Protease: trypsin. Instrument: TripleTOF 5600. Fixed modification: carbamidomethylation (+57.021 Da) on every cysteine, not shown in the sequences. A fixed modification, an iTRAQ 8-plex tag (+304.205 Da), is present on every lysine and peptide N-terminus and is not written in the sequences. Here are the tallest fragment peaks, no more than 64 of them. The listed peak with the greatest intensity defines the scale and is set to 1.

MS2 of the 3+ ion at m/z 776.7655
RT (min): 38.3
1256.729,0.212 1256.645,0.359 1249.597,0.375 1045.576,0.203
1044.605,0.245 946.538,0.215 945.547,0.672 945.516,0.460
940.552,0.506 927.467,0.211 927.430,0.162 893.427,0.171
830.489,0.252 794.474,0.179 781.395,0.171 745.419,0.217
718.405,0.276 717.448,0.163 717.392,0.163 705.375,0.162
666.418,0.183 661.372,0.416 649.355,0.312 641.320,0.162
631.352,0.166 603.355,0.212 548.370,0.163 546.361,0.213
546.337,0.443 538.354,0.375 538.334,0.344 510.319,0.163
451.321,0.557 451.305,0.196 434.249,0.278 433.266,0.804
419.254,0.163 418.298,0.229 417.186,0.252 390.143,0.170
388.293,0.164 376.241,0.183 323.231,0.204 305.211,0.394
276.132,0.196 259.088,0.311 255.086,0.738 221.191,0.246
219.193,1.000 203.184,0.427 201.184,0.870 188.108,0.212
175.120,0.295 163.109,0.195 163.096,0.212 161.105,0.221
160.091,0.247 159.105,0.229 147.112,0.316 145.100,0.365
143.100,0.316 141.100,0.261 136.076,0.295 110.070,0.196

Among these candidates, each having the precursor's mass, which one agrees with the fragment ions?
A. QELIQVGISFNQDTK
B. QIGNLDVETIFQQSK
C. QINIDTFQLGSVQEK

B fits best. In terms of matched b and y ions, the counts are 2 for A, 9 for B and 3 for C.

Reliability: confident
Fragment annotation: b1 (433.266), y1 (451.321), y2 (538.354), b2 (546.361), y3 (666.418), y4 (794.474), b5 (830.489), b6 (945.516), b7 (1044.605)